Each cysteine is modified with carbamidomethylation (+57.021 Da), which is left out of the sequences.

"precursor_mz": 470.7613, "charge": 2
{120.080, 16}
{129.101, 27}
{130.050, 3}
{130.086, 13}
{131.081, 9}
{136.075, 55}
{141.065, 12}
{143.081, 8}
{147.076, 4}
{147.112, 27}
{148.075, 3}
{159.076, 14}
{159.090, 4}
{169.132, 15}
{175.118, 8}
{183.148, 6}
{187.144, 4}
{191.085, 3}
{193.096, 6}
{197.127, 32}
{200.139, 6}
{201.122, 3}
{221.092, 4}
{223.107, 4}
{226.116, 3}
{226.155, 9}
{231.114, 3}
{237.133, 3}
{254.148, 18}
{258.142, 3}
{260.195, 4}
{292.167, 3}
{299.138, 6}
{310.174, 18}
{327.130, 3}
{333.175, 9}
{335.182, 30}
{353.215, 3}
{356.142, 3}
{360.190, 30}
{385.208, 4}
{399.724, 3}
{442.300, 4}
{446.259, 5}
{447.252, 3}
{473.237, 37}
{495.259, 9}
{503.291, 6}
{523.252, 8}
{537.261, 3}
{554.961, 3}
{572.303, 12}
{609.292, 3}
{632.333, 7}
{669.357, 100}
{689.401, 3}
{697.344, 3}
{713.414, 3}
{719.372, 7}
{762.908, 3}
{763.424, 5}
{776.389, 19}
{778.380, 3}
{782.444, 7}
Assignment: GTIPVYYK (very high, 99%)
Modified residues: none; Calculated mass: 939.5066 Da; Bond coverage: 6 of 7; Precursor neutral mass: 939.508 Da
Fragment annotation: 129.101 (y1-H2O) | 130.086 (y1-NH3) | 131.081 (a2) | 136.075 (imm Y) | 141.065 (b2-H2O) | 147.112 (y1) | 159.076 (b2) | 169.132 (int(PV-CO)) | 197.127 (int(PV)) | 254.148 (b3-H2O) | 299.138 (int(YY-CO)) | 310.174 (y2) | 327.130 (int(YY)) | 335.182 (y5^2+) | 360.190 (int(PVY)) | 473.237 (y3) | 523.252 (int(PVYY)) | 572.303 (y4) | 669.357 (y5) | 776.389 (b7-H2O) | 782.444 (y6)

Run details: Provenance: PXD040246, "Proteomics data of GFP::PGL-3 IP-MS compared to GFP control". The sample under study is from Caenorhabditis elegans. The digest was prepared with trypsin. Tandem mass spectra were obtained on Orbitrap Exploris 480 by means of HCD fragmentation.